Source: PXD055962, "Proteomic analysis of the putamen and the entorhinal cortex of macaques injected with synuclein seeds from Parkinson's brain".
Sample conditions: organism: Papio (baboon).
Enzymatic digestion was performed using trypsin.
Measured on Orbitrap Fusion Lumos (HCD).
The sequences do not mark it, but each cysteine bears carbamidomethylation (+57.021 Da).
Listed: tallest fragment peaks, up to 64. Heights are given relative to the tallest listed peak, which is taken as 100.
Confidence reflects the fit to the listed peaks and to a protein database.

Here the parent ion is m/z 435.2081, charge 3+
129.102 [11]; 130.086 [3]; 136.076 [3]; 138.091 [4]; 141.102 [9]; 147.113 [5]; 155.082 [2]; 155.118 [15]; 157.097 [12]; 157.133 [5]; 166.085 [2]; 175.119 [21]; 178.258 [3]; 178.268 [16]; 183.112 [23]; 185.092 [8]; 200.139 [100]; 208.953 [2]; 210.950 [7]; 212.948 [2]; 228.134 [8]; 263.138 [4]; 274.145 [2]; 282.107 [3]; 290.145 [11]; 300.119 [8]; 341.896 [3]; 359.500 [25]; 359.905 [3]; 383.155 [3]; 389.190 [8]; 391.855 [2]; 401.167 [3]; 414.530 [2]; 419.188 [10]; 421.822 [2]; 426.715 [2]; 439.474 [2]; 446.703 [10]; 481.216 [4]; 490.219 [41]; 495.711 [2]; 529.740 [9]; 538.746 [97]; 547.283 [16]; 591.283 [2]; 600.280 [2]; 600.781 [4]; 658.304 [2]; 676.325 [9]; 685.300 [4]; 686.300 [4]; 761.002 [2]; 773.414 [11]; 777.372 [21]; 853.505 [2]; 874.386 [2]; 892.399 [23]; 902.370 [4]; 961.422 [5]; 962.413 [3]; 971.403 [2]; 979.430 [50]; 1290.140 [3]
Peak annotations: {"175.119": "y1+", "290.145": "y2+", "419.188": "y3+", "547.283": "y4+", "274.145": "y4++", "676.325": "y5+", "777.372": "y6+", "389.190": "y6++", "892.399": "y7+", "446.703": "y7++", "979.430": "y8+", "490.219": "y8++", "538.746": "y9++", "359.500": "y9+++", "228.134": "b2+", "874.386": "y7-H2O+", "961.422": "y8-H2O+", "962.413": "y8-NH3+", "481.216": "y8-H2O++", "529.740": "y9-H2O++", "200.139": "a2+", "157.097": "int PS-CO", "185.092": "int PS", "282.107": "int PSD-H2O", "300.119": "int PSD", "401.167": "int PSDT", "658.304": "int PSDTEK"}
Top candidate: NLPSDTEKEDR
Estimated probability: 99%
Elemental formula: C52H86N16O23; Theoretical neutral mass: 1302.6052 Da; Error: -2.1 ppm; Bonds covered: 9 of 10; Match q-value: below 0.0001; From protein: Reticulon (RTN4, A0A096N0R3); Neutral mass: 1302.602 Da; Order taken from the database: N1-L2